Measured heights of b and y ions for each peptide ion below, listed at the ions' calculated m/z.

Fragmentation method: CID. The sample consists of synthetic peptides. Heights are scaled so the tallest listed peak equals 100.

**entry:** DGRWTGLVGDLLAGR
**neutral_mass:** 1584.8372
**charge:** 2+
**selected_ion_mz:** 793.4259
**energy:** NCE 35
peak       m/z        Abund      Ion
1          232.140    1          y2+
2          303.178    1          y3+
3          329.157    2          b3+
4          351.201    1          y7++
5          393.698    1          b7++
6          416.262    1          y4+
7          443.233    1          b8++
8          457.277    1          y9++
9          471.743    1          b9++
10         515.236    1          b4+
11         529.257    30         b10++
12         529.346    30         y5+
13         536.311    1          y11++
14         585.799    1          b11++
15         616.284    1          b5+
16         629.351    1          y12++
17         642.341    1          b12++
18         644.373    1          y6+
19         673.305    1          b6+
20         701.394    6          y7+
21         706.370    1          b14++
22         707.402    1          y13++
23         735.912    100        y14++
24         786.389    1          b7+
25         800.462    3          y8+
26         885.458    2          b8+
27         913.547    1          y9+
28         942.479    8          b9+
29         970.568    6          y10+
30         1057.506   25         b10+
31         1071.616   5          y11+
32         1170.590   2          b11+
33         1257.695   6          y12+
34         1283.674   2          b12+
35         1354.711   1          b13+
36         1411.733   2          b14+
37         1413.796   1          y13+

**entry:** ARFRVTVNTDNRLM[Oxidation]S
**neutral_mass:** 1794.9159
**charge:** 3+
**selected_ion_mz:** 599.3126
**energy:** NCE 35
peak       m/z        Abund      Ion
1          188.111    1          b3++
2          228.146    2          b2+
3          253.085    1          y2+
4          266.161    3          b4++
5          366.169    3          y3+
6          366.219    3          b6++
7          375.214    1          b3+
8          376.174    1          y6++
9          415.753    3          b7++
10         472.775    3          b8++
11         483.719    4          y8++
12         522.270    1          y4+
13         523.299    6          b9++
14         531.315    5          b4+
15         533.253    7          y9++
16         580.812    100        b10++
17         583.777    3          y10++
18         630.383    1          b5+
19         633.311    1          y11++
20         636.313    38         y5+
21         711.362    1          y12++
22         731.431    1          b6+
23         751.340    6          y6+
24         772.426    1          b13++
25         784.896    6          y13++
26         830.500    1          b7+
27         845.944    1          b14++
28         852.388    5          y7+
29         944.542    1          b8+
30         966.431    4          y8+
31         1065.499   1          y9+
32         1160.617   1          b10+
33         1166.547   1          y10+
34         1265.615   1          y11+

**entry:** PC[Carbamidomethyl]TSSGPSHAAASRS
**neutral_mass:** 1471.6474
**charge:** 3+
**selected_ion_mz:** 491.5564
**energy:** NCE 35
peak       m/z        Abund      Ion
1          175.095    1          y3++
2          246.132    1          y5++
3          258.091    13         b2+
4          262.151    3          y2+
5          281.651    2          y6++
6          349.183    4          y3+
7          350.180    9          y7++
8          359.138    4          b3+
9          393.696    10         y8++
10         420.220    15         y4+
11         442.223    24         y9++
12         446.170    10         b4+
13         456.187    44         b9++
14         470.733    34         y10++
15         491.257    1          y5+
16         491.706    1          b10++
17         514.249    13         y11++
18         527.225    5          b11++
19         533.202    2          b5+
20         557.765    26         y12++
21         562.294    29         y6+
22         590.224    4          b6+
23         608.289    100        y13++
24         684.310    3          b14++
25         687.277    3          b7+
26         688.305    41         y14++
27         699.353    16         y7+
28         774.309    3          b8+
29         786.385    4          y8+
30         883.438    2          y9+
31         911.368    1          b9+
32         940.460    1          y10+
33         982.405    1          b10+
34         1027.492   1          y11+
35         1114.524   1          y12+

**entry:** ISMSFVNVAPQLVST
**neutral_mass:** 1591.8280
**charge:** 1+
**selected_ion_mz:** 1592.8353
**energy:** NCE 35
peak       m/z        Abund      Ion
1          547.309    1          y5+
2          644.361    44         y6+
3          665.333    1          b6+
4          715.398    38         y7+
5          779.376    1          b7+
6          814.467    4          y8+
7          878.444    11         b8+
8          928.510    14         y9+
9          949.481    32         b9+
10         1027.578   4          y10+
11         1046.534   1          b10+
12         1174.593   12         b11+
13         1174.647   12         y11+
14         1261.679   4          y12+
15         1287.677   34         b12+
16         1386.745   100        b13+
17         1392.719   3          y13+
18         1473.777   29         b14+
19         1479.751   1          y14+

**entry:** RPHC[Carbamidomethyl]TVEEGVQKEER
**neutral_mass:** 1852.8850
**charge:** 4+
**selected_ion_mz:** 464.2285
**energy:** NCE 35
peak       m/z        Abund      Ion
1          175.119    1          y1+
2          196.114    1          b3++
3          217.106    1          y3++
4          218.104    1          b5+++
5          230.457    1          y5+++
6          251.127    1          b6+++
7          254.161    27         b2+
8          263.480    1          y6+++
9          276.129    1          b4++
10         281.153    1          y4++
11         282.487    1          y7+++
12         294.141    1          b7+++
13         304.162    4          y2+
14         325.502    1          y8+++
15         326.653    1          b5++
16         337.156    1          b8+++
17         345.182    1          y5++
18         356.163    1          b9+++
19         368.516    1          y9+++
20         376.187    1          b6++
21         391.220    2          b3+
22         394.717    1          y6++
23         423.227    4          y7++
24         431.872    1          b11+++
25         433.204    2          y3+
26         440.708    1          b7++
27         474.570    1          b12+++
28         487.749    2          y8++
29         488.565    5          y12+++
30         505.230    2          b8++
31         517.584    1          b13+++
32         533.740    2          b9++
33         534.251    100        y13+++
34         551.251    1          b4+
35         552.270    6          y9++
36         560.598    1          b14+++
37         561.299    2          y4+
38         566.602    1          y14+++
39         583.275    1          b10++
40         601.804    6          y10++
41         647.304    1          b11++
42         652.298    7          b5+
43         652.328    7          y11++
44         689.358    1          y5+
45         711.351    1          b12++
46         732.343    5          y12++
47         751.367    1          b6+
48         788.426    1          y6+
49         840.394    1          b14++
50         845.448    1          y7+
51         880.409    1          b7+
52         974.490    1          y8+
53         1009.452   1          b8+
54         1066.474   1          b9+
55         1103.533   1          y9+
56         1165.542   1          b10+
57         1293.600   1          b11+

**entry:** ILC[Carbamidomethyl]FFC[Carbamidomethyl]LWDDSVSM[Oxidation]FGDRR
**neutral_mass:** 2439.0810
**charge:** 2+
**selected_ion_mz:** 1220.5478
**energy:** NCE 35
peak       m/z        Abund      Ion
1          387.206    3          b3+
2          446.247    1          y3+
3          503.268    1          y4+
4          534.274    4          b4+
5          593.269    2          y10++
6          650.337    5          y5+
7          650.783    5          y11++
8          681.343    15         b5+
9          743.823    8          y12++
10         797.372    6          y6+
11         841.374    31         b6+
12         880.380    6          y14++
13         884.404    6          y7+
14         953.914    5          y15++
15         954.458    48         b7+
16         983.473    10         y8+
17         1027.448   25         y16++
18         1070.505   100        y9+
19         1107.464   13         y17++
20         1133.492   5          b18++
21         1140.537   60         b8+
22         1185.532   82         y10+
23         1255.564   53         b9+
24         1300.559   4          y11+
25         1370.591   71         b10+
26         1457.623   4          b11+
27         1486.638   3          y12+
28         1556.691   12         b12+
29         1599.722   3          y13+
30         1643.723   5          b13+
31         1759.753   1          y14+
32         1790.759   3          b14+
33         1937.827   4          b15+

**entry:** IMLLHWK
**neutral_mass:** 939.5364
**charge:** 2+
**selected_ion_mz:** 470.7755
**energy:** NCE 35
peak       m/z        Abund      Ion
1          147.113    1          y1+
2          245.132    21         b2+
3          292.171    1          y4++
4          333.192    22         y2+
5          348.713    6          y5++
6          358.216    10         b3+
7          397.723    1          b6++
8          414.233    12         y6++
9          471.300    1          b4+
10         583.335    18         y4+
11         608.359    18         b5+
12         696.419    100        y5+
13         794.438    4          b6+
14         827.460    16         y6+

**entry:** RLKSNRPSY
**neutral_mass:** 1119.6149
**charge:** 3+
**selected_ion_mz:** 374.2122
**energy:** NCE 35
peak       m/z        Abund      Ion
1          182.081    77         y1+
2          261.637    1          y4++
3          269.113    31         y2+
4          270.192    46         b2+
5          300.185    8          b5++
6          318.659    1          y5++
7          362.175    60         y6++
8          366.166    51         y3+
9          378.235    4          b6++
10         398.287    100        b3+
11         426.222    25         y7++
12         426.762    25         b7++
13         470.278    80         b8++
14         482.764    3          y8++
15         522.267    30         y4+
16         599.362    1          b5+
17         636.310    24         y5+
18         723.342    30         y6+
19         851.437    1          y7+

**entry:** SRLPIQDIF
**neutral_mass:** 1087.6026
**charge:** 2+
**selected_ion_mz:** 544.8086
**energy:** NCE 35
peak       m/z        Abund      Ion
1          166.086    17         y1+
2          244.140    4          b2+
3          279.170    13         y2+
4          284.184    2          b5++
5          348.214    1          b6++
6          357.224    3          b3+
7          394.197    5          y3+
8          405.727    10         b7++
9          454.277    17         b4+
10         462.269    100        b8++
11         501.293    11         y8++
12         522.256    68         y4+
13         567.361    5          b5+
14         695.420    8          b6+
15         732.393    4          y6+
16         810.447    28         b7+
17         845.477    3          y7+
18         923.531    39         b8+

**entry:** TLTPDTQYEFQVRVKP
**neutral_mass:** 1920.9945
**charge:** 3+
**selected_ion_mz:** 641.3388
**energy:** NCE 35
peak       m/z        Abund      Ion
1          215.139    5          b2+
2          244.166    1          y2+
3          250.171    1          y4++
4          316.187    5          b3+
5          343.234    1          y3+
6          363.735    1          y6++
7          413.239    1          b4+
8          437.269    1          y7++
9          499.335    1          y4+
10         501.790    1          y8++
11         528.266    1          b5+
12         583.322    1          y9++
13         598.404    1          y5+
14         647.351    1          y10++
15         697.875    3          y11++
16         726.462    1          y6+
17         755.388    3          y12++
18         757.373    1          b7+
19         790.391    4          b13++
20         803.915    74         y13++
21         839.925    1          b14++
22         854.439    100        y14++
23         873.531    1          y7+
24         920.436    1          b8+
25         1002.573   1          y8+
26         1394.743   1          y11+

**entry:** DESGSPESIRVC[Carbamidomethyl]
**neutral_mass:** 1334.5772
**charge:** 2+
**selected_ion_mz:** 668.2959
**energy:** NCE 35
peak       m/z        Abund      Ion
1          245.077    6          b2+
2          278.117    6          y2+
3          332.109    5          b3+
4          382.192    1          y6++
5          389.130    2          b4+
6          430.718    12         y7++
7          434.218    56         y3+
8          474.234    2          y8++
9          476.162    24         b5+
10         502.745    1          y9++
11         529.741    1          b10++
12         546.261    23         y10++
13         547.302    9          y4+
14         573.215    1          b6+
15         579.275    4          b11++
16         610.782    2          y11++
17         634.334    15         y5+
18         702.258    6          b7+
19         763.377    2          y6+
20         789.290    4          b8+
21         860.429    100        y7+
22         902.374    27         b9+
23         947.461    8          y8+
24         1004.483   8          y9+
25         1058.475   14         b10+
26         1091.515   7          y10+
27         1157.543   14         b11+